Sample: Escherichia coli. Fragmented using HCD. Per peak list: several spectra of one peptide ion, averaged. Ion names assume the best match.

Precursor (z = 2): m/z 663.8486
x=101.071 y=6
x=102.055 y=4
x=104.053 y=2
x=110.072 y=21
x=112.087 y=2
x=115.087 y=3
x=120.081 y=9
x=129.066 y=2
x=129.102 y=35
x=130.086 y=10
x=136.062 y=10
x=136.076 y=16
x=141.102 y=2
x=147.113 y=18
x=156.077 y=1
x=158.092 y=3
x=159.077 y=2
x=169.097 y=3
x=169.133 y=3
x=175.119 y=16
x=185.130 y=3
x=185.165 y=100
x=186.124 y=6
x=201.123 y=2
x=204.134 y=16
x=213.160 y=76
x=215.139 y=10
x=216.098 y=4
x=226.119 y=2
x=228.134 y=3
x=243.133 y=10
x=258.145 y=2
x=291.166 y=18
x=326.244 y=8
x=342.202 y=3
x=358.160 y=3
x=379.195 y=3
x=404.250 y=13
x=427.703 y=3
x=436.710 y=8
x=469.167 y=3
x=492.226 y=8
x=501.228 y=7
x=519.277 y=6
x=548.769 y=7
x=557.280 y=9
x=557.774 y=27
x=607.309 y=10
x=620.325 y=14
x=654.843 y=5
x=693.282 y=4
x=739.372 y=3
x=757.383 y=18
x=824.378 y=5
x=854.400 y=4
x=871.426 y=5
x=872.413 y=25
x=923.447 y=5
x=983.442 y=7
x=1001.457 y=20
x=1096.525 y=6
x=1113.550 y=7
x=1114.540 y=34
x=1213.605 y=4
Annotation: 147.113 -> y1 | 204.134 -> y2 | 291.166 -> y3 | 404.250 -> y4 | 519.277 -> y5 | 620.325 -> y6 | 757.383 -> y7 | 379.195 -> y7++ | 872.413 -> y8 | 436.710 -> y8++ | 1001.457 -> y9 | 501.228 -> y9++ | 1114.540 -> y10 | 557.774 -> y10++ | 1213.605 -> y11 | 607.309 -> y11++ | 213.160 -> b2 | 326.244 -> b3 | 923.447 -> b8 | 129.102 -> y1-H2O | 130.086 -> y1-NH3 | 186.124 -> y2-H2O | 739.372 -> y7-H2O | 854.400 -> y8-H2O | 427.703 -> y8-H2O++ | 983.442 -> y9-H2O | 492.226 -> y9-H2O++ | 1096.525 -> y10-H2O | 548.769 -> y10-H2O++ | 185.165 -> a2 | 654.843 -> p-H2O++ | 201.123 -> internal IS | 215.139 -> internal LE-CO | 243.133 -> internal LE | 258.145 -> internal ISG | 342.202 -> internal VLE | 358.160 -> internal LEN[Deamidated] | 469.167 -> internal N[Deamidated]HTD | 102.055 -> imm E | 110.072 -> imm H
Best match: IVLEN[Deamidated]HTDISGK, very strong
Modified residues: deamidation on N5
Calculated mass: 1325.6827 Da
Matched intensity: 83%
Cleavages seen: 11 of 11
Organism: Escherichia coli